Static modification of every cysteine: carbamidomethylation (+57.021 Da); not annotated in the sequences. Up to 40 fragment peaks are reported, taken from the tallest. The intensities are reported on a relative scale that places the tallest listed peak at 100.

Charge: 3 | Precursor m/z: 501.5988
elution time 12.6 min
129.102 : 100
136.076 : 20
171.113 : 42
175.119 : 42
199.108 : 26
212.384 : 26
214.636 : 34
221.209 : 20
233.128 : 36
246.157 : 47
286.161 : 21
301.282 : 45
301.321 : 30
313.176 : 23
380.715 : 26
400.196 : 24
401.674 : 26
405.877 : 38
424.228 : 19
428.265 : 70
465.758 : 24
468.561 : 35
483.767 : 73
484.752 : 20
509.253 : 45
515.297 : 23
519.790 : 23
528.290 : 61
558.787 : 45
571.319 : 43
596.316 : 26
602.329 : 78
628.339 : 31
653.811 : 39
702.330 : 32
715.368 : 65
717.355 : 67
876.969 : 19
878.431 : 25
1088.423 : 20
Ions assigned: imm Y at 136.076, y1 at 175.119, y2 at 246.157, y5²⁺ at 286.161, b6²⁺ at 313.176, b4 at 400.196, b5 at 528.290, y5 at 571.319, y6 at 628.339, y7 at 715.368, y8 at 878.431
Plausible peptides:
* RADGKPYSGPVEAR, 0.99
Mods: none; Theoretical neutral mass: 1501.7637 Da; Precursor error: +7.2 ppm; Cleavages seen: 8 of 13; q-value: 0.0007; Protein: Cartilage intermediate layer protein 2 (CILP2, Q8IUL8); Protein's organism: Homo sapiens

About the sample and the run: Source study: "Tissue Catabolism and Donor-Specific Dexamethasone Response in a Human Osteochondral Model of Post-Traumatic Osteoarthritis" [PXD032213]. The sample is from Homo sapiens. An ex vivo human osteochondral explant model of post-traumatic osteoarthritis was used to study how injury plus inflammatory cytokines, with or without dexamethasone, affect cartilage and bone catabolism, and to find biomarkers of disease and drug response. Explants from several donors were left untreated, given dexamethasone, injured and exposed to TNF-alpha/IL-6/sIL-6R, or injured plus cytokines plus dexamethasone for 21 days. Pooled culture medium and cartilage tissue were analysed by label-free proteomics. Conditions of this sample: material: articular cartilage; clinical group: normal (Collins grade 0-1); treatment: no treatment; time: 21 days culture; medium: low-glucose phenol red-free DMEM. Protease for the digest: trypsin. Fragment spectra were generated by HCD and measured on Q Exactive HF-X.